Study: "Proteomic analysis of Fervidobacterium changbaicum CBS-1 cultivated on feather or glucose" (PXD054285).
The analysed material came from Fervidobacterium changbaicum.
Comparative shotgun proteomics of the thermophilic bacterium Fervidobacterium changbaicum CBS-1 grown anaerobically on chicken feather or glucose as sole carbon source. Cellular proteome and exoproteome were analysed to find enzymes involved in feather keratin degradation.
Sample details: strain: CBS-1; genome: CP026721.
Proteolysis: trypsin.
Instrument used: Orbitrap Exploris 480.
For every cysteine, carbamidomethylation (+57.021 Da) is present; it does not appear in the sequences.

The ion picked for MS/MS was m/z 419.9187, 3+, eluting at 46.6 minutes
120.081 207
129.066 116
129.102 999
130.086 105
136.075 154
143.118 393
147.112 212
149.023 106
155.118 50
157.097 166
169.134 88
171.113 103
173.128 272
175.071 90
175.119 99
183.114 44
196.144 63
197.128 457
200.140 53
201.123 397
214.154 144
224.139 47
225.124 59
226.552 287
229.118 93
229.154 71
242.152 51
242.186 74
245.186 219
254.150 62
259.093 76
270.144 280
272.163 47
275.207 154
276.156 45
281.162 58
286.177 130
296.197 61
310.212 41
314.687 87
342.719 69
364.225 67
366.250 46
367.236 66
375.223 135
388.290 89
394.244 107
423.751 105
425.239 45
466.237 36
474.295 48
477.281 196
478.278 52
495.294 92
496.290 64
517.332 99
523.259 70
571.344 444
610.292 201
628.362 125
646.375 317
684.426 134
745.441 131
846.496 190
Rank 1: QIGITVEELKK
ID confidence: near certain, 99%
Other contenders: -
PTMs: none; Calculated mass: 1256.7340 Da; Error: +0.2 ppm; Source protein: Pyruvate, phosphate dikinase (CBS1_01605, A0ABX5QQD2); Residues: 646-656
Identified fragments:
* 147.112 = y1
* 275.207 = y2
* 388.290 = y3
* 517.332 = y4
* 646.375 = y5
* 745.441 = y6
* 846.496 = y7
* 423.751 = y7++
* 242.152 = b2
* 129.102 = y1-H2O
* 130.086 = y1-NH3
* 628.362 = y5-H2O
* 314.687 = y5-H2O++
* 364.225 = y6-H2O++
* 224.139 = b2-H2O
* 225.124 = b2-NH3
* 281.162 = b3-H2O
* 394.244 = b4-H2O
* 495.294 = b5-H2O
* 214.154 = a2